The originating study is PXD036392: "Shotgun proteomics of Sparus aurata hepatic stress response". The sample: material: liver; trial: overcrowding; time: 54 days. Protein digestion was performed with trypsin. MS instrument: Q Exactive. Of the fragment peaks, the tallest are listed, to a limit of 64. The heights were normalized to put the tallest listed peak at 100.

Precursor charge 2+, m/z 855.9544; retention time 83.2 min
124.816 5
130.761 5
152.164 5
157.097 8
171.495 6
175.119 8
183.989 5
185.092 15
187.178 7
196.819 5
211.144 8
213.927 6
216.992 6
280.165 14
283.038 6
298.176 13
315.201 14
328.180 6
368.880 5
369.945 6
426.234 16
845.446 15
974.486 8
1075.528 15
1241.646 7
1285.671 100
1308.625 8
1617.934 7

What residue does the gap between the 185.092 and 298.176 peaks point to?
Measured gap 113.084 versus residue mass 113.084: a match to leucine or isoleucine (L/I).

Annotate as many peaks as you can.
* 157.10 = a2+
* 175.12 = y1+
* 185.09 = b2+
* 211.14 = int(PL)
* 280.17 = b3-H2O+
* 298.18 = b3+
* 426.23 = b4+
* 845.45 = y7+
* 974.49 = y8+
* 1075.53 = y9+
* 1285.67 = y11+

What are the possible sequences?
SPLQPLTEAETQQLR
Reliability: near certain, 99%
Alternative assignments: none found